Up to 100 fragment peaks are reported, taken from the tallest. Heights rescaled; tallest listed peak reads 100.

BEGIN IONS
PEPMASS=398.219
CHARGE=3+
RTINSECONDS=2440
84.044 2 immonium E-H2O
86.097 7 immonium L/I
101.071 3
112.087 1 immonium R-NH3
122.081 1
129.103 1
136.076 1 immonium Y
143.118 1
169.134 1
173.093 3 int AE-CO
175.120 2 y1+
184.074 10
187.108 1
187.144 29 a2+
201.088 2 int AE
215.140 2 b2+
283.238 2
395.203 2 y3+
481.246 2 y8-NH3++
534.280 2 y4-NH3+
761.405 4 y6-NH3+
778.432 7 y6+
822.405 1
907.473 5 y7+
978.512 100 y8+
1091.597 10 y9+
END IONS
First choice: TIAENIRYGR - 0.99
PTMs: none | Chemical formula: C51H85N17O16 | Monoisotopic mass: 1191.6360 Da | Share of listed intensity explained: 89% | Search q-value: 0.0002 | Neutral mass: 1191.635 Da

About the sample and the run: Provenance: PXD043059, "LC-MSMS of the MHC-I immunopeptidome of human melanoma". The sample under study is from Homo sapiens. Conditions of this sample: extract: MHC class I immunoprecipitated peptides. Was there a digestion step? No, the peptides were measured without protease treatment. Run on orbitrap.